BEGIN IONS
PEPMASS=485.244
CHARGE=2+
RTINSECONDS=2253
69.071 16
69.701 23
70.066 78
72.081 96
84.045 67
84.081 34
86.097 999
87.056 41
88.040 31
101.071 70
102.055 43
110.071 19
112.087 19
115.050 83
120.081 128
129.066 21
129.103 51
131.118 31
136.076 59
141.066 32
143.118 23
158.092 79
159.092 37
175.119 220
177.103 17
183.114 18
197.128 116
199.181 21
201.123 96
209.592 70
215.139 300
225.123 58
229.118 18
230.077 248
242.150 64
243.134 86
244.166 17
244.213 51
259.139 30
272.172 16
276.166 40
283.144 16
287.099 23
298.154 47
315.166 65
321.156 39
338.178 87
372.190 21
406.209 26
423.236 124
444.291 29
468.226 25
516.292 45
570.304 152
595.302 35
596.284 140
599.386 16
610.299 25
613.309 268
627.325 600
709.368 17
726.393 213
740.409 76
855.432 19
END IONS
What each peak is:
y1	175.119
y2	276.166
y3	423.236
y4	570.304
y5	627.325
y6	740.409
y7	855.432
b2	115.050
b3	230.077
y1-NH3	158.092
y2-NH3	259.139
y3-NH3	406.209
y5-NH3	610.299
a2	87.056
internal DL-CO	201.123
internal DL	229.118
L/I immonium	86.097
D immonium	88.040
R-NH3 immonium	112.087
F immonium	120.081
Top hit: GGDLGFFTR (prob. 0.99)
Modifications: none
Calculated monoisotopic mass: 968.4716 Da
Explained intensity: 54%
Taxon: Toxoplasma gondii
Precursor neutral mass: 968.473 Da

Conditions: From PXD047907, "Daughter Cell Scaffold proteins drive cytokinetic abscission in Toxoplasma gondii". The sample was taken from Toxoplasma gondii GT1. Experimental condition: material: tachyzoites. Digestion protease: trypsin. The data come from Q Exactive.